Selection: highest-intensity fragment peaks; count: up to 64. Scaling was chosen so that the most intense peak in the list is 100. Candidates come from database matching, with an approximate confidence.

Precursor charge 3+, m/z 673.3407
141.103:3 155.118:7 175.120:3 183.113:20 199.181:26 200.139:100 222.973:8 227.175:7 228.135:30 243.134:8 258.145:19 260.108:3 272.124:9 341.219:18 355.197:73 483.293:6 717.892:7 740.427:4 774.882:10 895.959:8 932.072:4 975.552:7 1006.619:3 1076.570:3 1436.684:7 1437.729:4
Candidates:
  NLLEAAMQFMEKEKPPAA 90%
PTMs: none | Elemental formula: C89H144N22O27S2 | Calculated monoisotopic mass: 2017.0013 Da | Explained intensity: 79% | Backbone bonds with an ion: 7 of 17 | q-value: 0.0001 | Protein: Bis(5'-nucleosyl)-tetraphosphatase [asymmetrical] (NVIE_017110, A0A060HHA9) | Protein positions: 128-145 | Measured neutral mass: 2017.000 Da | Order not shown by the fragments: N1-L2, A5-E11, K12-E13, P16-A18
Annotation:
141.103 3 unassigned
155.118 7 unassigned
175.120 3 unassigned
183.113 20 unassigned
199.181 26 internal LL-CO
200.139 100 a2
222.973 8 unassigned
227.175 7 internal LL
228.135 30 b2
243.134 8 internal LE
258.145 19 y3
260.108 3 internal MQ
272.124 9 internal EAA
341.219 18 b3
355.197 73 y4
483.293 6 y5
717.892 7 unassigned
740.427 4 y7
774.882 10 y14++
895.959 8 unassigned
932.072 4 unassigned
975.552 7 unassigned
1006.619 3 unassigned
1076.570 3 unassigned
1436.684 7 unassigned
1437.729 4 unassigned

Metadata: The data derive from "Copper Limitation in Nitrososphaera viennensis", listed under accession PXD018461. Sample: Nitrososphaera viennensis EN76. Recorded for this sample: strain: EN76; material: cells; treatment: copper limitation (TETA chelator); time: 13 days; extract: TRIzol protein extract. Digestion enzyme: trypsin. Run on Q Exactive Plus. Note that fragments of known charge are reported as if singly charged.